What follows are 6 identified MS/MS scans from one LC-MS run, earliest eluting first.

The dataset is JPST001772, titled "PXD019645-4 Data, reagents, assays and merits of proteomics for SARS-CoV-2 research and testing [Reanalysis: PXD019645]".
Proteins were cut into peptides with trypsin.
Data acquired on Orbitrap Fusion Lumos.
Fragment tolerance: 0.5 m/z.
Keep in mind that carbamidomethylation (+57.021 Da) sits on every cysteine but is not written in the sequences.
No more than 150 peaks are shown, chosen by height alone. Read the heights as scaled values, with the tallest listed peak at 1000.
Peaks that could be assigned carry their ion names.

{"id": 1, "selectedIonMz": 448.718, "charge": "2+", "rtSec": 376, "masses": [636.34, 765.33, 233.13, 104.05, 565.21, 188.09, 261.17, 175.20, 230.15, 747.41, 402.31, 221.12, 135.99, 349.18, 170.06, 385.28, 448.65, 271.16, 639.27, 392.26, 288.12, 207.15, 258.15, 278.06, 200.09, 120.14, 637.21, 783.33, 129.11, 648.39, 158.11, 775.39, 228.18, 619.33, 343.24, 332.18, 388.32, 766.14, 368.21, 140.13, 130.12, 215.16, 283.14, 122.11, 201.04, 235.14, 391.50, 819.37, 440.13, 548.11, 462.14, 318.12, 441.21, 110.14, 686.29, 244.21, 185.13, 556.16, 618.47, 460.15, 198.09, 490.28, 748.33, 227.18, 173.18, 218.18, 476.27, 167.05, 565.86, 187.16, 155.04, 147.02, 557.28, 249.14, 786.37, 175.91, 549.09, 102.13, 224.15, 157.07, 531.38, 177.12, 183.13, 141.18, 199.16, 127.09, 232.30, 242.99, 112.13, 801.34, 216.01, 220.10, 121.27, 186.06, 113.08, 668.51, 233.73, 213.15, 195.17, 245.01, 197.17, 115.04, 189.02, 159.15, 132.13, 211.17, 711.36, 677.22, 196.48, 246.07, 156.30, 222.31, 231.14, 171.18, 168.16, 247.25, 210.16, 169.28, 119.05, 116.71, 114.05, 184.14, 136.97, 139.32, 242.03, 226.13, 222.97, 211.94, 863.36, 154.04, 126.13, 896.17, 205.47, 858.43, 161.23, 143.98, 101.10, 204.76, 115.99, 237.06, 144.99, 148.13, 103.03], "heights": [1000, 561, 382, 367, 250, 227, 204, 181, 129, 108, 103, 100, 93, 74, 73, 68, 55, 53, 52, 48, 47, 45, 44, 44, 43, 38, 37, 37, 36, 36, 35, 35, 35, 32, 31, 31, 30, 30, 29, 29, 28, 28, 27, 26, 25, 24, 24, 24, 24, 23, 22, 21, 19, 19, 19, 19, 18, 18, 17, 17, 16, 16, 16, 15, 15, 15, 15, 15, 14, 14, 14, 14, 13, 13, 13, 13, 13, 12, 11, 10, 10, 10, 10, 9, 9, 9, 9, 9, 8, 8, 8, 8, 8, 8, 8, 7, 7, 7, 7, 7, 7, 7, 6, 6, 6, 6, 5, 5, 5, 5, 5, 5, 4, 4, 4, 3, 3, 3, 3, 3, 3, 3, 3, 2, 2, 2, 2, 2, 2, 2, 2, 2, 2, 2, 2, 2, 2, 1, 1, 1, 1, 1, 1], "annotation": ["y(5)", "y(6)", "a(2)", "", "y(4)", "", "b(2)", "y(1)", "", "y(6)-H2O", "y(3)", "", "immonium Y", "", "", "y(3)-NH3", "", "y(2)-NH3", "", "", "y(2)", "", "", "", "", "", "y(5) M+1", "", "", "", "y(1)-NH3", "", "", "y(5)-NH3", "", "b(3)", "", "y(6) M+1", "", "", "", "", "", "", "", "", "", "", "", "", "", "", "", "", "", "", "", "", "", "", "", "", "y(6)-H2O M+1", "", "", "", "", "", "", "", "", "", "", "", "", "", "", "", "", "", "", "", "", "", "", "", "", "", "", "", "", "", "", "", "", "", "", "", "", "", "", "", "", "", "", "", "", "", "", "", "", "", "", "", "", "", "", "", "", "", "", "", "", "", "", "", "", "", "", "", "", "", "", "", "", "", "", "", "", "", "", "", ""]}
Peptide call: MEAYNLR (prob. 99%)
Calculated mass: 895.4222 Da | Backbone bonds with an ion: 6 of 6

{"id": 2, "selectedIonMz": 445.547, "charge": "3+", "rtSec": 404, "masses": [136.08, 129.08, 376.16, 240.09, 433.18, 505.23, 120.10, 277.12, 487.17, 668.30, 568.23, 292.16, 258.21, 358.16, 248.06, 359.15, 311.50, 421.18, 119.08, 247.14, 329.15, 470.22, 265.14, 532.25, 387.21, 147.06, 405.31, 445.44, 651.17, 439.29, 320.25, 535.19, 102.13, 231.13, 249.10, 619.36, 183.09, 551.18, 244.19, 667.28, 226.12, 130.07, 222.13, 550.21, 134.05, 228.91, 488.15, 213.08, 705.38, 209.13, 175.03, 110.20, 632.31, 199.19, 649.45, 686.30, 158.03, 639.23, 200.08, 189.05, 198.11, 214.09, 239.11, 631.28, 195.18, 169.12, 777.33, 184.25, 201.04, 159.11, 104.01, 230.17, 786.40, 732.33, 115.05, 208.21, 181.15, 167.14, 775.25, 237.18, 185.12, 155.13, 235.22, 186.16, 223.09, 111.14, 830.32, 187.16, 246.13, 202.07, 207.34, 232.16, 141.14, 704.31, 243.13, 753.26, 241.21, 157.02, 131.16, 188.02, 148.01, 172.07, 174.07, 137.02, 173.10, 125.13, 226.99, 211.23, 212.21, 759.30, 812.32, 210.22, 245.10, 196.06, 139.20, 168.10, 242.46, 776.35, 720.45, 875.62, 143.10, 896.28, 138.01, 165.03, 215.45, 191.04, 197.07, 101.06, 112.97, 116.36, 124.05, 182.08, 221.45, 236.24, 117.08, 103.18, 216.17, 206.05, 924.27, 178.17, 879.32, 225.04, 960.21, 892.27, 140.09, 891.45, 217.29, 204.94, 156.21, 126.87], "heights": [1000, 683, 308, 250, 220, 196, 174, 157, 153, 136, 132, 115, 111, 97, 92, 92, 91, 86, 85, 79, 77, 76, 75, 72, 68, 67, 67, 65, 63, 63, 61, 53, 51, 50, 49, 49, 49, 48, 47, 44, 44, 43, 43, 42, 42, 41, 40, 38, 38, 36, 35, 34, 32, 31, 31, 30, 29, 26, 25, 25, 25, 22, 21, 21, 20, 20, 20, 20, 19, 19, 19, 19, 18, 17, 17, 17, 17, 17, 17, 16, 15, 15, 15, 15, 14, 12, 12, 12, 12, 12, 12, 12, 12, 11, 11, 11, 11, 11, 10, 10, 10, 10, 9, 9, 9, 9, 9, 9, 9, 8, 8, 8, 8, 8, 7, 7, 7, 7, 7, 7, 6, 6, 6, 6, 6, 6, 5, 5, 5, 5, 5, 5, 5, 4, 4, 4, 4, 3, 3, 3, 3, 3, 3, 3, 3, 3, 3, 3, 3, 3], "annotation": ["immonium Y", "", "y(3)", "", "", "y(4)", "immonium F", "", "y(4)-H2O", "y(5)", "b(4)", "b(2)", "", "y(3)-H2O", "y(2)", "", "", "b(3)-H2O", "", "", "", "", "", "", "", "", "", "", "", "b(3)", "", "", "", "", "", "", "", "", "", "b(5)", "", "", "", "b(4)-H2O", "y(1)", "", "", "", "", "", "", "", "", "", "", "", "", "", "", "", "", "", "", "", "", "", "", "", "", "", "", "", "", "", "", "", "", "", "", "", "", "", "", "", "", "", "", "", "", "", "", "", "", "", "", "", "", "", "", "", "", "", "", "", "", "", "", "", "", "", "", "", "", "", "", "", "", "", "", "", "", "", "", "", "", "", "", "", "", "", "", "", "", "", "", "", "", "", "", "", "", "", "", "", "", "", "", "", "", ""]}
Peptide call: YKFEVYEKND (prob. 98%)
Calculated mass: 1333.6190 Da | Backbone bonds with an ion: 8 of 9

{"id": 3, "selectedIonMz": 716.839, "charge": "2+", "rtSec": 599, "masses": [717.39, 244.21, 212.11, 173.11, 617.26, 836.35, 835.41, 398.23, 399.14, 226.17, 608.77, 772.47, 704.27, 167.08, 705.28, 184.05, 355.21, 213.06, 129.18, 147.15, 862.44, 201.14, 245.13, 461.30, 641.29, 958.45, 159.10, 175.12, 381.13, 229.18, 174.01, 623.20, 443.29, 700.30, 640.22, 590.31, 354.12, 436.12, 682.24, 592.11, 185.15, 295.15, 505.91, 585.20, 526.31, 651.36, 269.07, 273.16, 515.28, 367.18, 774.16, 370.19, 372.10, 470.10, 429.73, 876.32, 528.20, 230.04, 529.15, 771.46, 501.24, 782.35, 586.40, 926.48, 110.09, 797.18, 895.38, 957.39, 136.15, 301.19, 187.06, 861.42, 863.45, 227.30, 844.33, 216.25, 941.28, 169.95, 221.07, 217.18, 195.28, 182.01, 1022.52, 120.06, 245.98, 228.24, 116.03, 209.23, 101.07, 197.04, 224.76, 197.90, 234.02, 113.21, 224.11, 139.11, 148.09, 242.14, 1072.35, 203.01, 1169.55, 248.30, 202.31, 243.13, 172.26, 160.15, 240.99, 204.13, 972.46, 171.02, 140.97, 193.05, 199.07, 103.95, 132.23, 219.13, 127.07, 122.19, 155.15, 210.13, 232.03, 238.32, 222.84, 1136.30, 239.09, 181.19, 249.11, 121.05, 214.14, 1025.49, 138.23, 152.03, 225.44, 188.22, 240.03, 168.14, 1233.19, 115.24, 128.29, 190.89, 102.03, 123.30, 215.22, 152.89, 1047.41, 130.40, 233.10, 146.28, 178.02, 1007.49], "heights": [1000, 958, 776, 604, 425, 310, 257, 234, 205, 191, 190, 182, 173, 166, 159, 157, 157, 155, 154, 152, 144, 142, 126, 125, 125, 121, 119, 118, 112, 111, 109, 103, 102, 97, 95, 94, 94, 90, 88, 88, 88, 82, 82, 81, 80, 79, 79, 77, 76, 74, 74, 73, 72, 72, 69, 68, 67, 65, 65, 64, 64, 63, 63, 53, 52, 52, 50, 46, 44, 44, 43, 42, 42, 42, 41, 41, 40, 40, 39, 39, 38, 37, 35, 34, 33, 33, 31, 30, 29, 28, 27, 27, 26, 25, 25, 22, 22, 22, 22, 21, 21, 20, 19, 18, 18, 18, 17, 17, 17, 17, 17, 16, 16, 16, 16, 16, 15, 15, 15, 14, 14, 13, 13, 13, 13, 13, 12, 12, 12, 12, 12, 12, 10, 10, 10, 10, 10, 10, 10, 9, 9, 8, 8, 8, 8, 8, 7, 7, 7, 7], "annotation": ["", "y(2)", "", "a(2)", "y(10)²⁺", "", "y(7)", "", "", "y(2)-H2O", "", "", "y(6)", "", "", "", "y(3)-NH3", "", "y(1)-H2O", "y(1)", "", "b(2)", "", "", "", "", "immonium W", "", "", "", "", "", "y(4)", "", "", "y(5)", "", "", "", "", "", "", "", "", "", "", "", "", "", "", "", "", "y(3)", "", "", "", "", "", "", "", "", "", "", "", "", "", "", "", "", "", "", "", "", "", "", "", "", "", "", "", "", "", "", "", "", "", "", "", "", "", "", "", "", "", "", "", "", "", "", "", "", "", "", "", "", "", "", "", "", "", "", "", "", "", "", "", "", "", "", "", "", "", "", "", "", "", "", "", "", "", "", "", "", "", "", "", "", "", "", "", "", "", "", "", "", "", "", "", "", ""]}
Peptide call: SLPNWMNM(ox)AQPK (prob. 98%)
Calculated mass: 1431.6639 Da | Backbone bonds with an ion: 8 of 11

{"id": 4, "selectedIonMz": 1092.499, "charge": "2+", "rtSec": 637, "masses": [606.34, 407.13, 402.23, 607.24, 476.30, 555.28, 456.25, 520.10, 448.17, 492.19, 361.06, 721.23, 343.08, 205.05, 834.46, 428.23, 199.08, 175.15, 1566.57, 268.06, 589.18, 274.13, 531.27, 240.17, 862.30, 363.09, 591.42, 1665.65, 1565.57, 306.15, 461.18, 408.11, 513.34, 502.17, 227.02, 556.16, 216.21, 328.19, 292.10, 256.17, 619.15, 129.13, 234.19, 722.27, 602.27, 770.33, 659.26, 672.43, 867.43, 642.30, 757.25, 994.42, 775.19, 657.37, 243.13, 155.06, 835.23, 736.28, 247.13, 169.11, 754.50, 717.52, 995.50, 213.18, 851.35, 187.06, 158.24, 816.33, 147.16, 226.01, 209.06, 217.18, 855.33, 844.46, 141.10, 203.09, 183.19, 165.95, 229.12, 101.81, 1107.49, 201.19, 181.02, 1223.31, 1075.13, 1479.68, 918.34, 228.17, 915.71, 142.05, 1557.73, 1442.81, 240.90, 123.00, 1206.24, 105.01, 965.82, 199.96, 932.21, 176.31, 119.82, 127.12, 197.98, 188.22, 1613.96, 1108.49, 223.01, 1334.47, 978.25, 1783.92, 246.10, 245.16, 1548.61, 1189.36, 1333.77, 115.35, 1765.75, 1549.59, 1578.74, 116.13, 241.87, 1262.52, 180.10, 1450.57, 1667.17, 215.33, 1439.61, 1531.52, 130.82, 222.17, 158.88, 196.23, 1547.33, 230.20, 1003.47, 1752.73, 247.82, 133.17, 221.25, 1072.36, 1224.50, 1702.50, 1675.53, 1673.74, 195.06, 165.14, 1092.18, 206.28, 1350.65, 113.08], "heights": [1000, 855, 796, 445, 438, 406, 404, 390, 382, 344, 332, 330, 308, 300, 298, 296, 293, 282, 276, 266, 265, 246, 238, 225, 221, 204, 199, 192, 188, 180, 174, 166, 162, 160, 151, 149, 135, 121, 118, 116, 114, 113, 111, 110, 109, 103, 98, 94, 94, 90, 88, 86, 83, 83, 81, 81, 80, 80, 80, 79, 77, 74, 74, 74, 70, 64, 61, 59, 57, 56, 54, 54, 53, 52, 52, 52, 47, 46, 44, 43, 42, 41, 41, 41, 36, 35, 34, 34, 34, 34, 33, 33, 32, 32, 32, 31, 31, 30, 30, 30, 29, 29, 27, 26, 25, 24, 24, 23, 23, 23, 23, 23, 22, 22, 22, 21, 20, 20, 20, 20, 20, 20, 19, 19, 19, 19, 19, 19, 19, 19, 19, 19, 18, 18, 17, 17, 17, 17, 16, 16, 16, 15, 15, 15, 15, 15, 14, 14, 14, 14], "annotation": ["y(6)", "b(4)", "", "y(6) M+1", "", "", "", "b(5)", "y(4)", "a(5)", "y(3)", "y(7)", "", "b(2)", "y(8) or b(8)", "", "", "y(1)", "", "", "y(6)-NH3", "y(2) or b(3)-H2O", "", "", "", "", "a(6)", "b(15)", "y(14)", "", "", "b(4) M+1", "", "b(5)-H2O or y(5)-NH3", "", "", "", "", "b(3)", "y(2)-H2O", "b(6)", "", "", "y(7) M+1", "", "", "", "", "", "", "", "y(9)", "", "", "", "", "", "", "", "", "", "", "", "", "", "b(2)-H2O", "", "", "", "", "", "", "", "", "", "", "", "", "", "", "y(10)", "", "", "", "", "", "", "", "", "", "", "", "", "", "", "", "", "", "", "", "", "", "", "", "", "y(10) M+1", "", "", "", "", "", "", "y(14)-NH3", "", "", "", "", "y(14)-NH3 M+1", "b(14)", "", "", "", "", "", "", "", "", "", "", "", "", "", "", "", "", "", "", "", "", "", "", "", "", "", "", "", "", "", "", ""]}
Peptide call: M(ox)GSDLVSQQDICIDSASSVR (prob. 99%)
Calculated mass: 2182.9834 Da | Backbone bonds with an ion: 13 of 19

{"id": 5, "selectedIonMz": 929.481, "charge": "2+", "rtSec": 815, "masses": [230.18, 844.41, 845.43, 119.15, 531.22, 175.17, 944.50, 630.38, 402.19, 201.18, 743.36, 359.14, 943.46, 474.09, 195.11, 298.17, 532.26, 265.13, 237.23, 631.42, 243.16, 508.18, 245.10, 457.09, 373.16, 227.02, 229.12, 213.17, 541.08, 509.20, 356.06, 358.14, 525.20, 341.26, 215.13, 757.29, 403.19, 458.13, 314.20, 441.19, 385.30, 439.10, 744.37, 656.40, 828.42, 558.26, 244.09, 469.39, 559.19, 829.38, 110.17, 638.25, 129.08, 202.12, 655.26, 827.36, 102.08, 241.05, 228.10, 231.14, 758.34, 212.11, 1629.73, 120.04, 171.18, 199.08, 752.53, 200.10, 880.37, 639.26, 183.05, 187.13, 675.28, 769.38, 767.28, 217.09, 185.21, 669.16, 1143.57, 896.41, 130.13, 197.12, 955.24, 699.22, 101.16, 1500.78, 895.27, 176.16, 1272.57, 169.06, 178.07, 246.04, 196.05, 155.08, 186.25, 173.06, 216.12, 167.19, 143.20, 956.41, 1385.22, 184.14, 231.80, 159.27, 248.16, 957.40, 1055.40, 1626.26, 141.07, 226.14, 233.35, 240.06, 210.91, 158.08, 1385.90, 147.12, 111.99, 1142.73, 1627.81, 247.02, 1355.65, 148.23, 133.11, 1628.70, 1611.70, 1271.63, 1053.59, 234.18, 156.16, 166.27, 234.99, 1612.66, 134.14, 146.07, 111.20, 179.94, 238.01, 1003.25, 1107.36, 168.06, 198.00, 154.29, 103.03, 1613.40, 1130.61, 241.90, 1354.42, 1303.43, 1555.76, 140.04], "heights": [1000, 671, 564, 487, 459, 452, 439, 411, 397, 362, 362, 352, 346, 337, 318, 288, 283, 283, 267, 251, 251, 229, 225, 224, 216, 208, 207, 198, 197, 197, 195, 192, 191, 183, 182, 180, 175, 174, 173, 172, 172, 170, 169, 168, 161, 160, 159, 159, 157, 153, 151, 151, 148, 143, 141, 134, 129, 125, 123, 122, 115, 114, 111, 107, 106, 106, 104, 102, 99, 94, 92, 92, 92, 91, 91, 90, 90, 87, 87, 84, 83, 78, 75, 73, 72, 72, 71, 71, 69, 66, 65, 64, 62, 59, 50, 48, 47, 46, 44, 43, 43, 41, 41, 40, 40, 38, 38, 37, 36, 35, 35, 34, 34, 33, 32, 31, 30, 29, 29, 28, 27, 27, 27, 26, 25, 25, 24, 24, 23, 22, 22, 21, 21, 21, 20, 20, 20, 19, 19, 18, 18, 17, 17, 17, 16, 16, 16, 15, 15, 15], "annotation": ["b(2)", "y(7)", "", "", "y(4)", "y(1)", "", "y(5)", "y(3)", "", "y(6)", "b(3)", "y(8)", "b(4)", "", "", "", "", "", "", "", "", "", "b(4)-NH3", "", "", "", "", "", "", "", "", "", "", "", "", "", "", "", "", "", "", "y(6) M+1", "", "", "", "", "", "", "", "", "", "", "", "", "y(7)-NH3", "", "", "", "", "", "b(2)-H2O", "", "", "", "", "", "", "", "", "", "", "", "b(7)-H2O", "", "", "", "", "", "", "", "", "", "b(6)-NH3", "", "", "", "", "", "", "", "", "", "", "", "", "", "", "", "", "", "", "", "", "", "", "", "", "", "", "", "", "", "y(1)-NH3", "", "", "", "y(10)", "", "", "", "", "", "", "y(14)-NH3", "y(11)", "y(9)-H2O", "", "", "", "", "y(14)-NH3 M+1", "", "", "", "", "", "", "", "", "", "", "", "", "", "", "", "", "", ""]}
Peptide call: TQEDLEAQVTLVENLR (prob. 99%)
Calculated mass: 1856.9480 Da | Backbone bonds with an ion: 12 of 15

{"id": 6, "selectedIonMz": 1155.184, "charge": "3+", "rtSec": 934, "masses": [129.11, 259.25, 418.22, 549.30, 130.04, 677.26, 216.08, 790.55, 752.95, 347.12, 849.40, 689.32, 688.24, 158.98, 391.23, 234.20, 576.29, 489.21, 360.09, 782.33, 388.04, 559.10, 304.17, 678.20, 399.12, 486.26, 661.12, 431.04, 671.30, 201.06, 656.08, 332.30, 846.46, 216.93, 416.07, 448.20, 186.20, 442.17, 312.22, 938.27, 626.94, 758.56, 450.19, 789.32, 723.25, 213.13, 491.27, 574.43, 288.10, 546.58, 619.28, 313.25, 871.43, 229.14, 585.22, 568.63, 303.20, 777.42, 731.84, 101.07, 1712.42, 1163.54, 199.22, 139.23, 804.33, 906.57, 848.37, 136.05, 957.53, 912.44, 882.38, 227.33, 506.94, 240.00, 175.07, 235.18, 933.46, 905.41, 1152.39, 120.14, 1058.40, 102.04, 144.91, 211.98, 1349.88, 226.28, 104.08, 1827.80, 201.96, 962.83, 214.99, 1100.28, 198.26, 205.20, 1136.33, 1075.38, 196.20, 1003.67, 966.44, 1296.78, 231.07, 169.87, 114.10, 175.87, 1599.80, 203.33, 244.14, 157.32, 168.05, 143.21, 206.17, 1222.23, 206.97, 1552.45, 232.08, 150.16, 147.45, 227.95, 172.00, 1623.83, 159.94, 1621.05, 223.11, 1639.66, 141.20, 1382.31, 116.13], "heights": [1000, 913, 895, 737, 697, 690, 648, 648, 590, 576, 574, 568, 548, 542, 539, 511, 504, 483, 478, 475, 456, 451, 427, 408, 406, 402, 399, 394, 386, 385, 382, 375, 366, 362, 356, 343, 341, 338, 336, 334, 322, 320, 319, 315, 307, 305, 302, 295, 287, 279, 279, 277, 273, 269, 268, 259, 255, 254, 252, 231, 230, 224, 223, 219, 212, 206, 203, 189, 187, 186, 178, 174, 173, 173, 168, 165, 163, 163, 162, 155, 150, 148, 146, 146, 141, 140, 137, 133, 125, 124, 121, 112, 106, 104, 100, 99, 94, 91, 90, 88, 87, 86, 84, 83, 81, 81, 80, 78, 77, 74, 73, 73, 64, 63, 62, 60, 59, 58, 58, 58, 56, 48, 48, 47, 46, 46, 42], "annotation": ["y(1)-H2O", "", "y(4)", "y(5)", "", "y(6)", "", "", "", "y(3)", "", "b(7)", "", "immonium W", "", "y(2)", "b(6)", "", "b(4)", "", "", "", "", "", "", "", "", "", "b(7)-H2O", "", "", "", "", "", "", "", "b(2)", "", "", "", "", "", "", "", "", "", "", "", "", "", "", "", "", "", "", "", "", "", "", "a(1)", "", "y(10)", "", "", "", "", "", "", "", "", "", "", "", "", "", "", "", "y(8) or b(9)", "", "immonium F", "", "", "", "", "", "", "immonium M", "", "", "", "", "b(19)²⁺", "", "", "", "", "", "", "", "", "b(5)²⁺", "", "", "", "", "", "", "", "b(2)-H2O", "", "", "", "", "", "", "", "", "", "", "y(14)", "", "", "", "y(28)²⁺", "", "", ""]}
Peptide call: KGSSTDISEDWEKDFDLDMTEEEVQMALSK (prob. 90%)
Calculated mass: 3462.5331 Da | Backbone bonds with an ion: 13 of 29